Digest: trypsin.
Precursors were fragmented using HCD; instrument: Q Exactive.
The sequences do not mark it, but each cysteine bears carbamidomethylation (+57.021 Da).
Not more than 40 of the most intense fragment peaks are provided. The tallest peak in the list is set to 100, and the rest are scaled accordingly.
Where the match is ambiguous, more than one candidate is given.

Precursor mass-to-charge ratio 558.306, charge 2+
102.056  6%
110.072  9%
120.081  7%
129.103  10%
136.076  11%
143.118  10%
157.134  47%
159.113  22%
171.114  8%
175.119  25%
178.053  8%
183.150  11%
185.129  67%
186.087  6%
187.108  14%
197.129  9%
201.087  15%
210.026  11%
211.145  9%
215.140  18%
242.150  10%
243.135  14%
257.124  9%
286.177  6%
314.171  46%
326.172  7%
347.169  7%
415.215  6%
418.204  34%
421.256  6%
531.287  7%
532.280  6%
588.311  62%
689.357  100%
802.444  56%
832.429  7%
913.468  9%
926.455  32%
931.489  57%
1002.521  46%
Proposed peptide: IAELTGIAGDR, very high
Modified residues: none
Chemical formula: C47H82N14O17
Monoisotopic mass: 1114.5982 Da
Bonds covered: 9 of 10
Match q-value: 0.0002
Measured neutral mass: 1114.597 Da
Order not shown by the fragments: G9-D10
What each peak is: 102.056 (imm E), 143.118 (GI-28 internal), 157.134 (a(2)), 171.114 (GI internal), 175.119 (y(1)), 185.129 (b(2)), 197.129 (LT-18 internal), 201.087 (AE internal), 215.140 (LT internal), 242.150 (GIA internal), 243.135 (EL internal), 286.177 (a(3)), 314.171 (b(3)), 347.169 (y(3)), 418.204 (y(4)), 531.287 (y(5)), 588.311 (y(6)), 689.357 (y(7)), 802.444 (y(8)), 913.468 (y(9)-18), 931.489 (y(9)), 1002.521 (y(10))